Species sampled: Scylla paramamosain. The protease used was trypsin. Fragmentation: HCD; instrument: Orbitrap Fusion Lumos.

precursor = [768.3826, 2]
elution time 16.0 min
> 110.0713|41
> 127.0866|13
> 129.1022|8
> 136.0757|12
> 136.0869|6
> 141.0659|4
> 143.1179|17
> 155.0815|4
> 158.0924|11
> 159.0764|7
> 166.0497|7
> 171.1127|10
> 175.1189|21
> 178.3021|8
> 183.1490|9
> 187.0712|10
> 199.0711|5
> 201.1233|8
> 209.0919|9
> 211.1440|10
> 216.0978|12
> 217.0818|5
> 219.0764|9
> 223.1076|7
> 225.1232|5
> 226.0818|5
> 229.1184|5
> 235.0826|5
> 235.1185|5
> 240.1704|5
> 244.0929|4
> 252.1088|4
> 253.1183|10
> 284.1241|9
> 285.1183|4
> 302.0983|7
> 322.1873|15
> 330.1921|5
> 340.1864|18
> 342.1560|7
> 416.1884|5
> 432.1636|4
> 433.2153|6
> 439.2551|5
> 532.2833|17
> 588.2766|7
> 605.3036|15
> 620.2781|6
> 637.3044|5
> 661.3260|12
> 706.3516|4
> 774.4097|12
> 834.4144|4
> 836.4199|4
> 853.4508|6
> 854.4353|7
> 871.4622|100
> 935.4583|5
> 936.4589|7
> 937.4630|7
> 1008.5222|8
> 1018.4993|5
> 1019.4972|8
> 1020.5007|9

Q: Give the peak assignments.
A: 175.12 (y1); 433.22 (y4); 532.28 (y5); 661.33 (y6); 774.41 (y7); 871.46 (y8); 1008.52 (y9); 171.11 (b2); 158.09 (y1-NH3); 416.19 (y4-NH3); 853.45 (y8-H2O); 854.44 (y8-NH3); 143.12 (a2); 183.15 (internal PL-CO); 201.12 (internal VE-CO); 211.14 (internal PL); 216.10 (internal EN-CO); 226.08 (internal EN-H2O); 229.12 (internal VE); 235.12 (internal HP); 244.09 (internal EN); 252.11 (internal NH); 340.19 (internal PLE); 439.26 (internal PLEV); 110.07 (imm H)

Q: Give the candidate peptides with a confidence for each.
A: AVENNHPLEVNSGR [very strong, 99%]

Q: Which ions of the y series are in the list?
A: y1, y4, y5, y6, y7, y8 and y9.